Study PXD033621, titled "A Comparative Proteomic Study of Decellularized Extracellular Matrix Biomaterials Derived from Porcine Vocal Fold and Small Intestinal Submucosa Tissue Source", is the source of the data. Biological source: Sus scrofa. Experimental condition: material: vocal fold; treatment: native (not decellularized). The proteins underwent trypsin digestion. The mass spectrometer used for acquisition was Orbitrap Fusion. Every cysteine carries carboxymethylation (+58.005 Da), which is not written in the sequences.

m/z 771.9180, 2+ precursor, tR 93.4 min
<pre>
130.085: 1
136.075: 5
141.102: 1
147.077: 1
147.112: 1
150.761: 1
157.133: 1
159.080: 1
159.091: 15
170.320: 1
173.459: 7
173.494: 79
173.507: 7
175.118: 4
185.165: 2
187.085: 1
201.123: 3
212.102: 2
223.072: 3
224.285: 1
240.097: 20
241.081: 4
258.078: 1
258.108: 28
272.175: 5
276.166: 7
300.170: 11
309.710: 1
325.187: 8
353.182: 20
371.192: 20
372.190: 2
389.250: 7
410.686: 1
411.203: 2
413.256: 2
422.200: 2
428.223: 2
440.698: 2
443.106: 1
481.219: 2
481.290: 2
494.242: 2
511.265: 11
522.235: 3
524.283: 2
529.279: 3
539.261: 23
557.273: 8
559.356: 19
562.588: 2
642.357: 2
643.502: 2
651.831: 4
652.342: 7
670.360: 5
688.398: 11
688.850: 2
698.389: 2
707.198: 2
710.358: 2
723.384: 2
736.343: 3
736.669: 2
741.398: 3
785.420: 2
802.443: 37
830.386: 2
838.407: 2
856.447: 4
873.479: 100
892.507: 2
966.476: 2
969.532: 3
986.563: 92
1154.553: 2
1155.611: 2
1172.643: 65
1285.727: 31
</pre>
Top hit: EQLWLANEGLITR (secure, 99%)
Mods: none; Elemental formula: C69H111N19O21; Precursor error: +0.8 ppm; Intensity explained: 76%; Bonds covered: 10 of 12; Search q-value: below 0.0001; Observed mass: 1541.821 Da
Assignments:
- 159.091: Imm-W
- 175.118: y1
- 240.097: b2-H2O
- 241.081: b2-NH3
- 258.108: b2
- 272.175: int LW-CO
- 276.166: y2
- 300.170: int LW
- 353.182: b3-H2O
- 371.192: b3
- 389.250: y3
- 413.256: int LWL
- 529.279: a4
- 539.261: b4-H2O
- 557.273: b4
- 559.356: y5
- 642.357: a5
- 652.342: b5-H2O
- 670.360: b5
- 688.398: y6
- 698.389: y12-H2O(2+)
- 723.384: b6-H2O
- 741.398: b6
- 785.420: y7-NH3
- 802.443: y7
- 838.407: b7-NH3
- 856.447: y8-NH3
- 873.479: y8
- 966.476: b8-H2O
- 969.532: y9-NH3
- 986.563: y9
- 1155.611: y10-NH3
- 1172.643: y10
- 1285.727: y11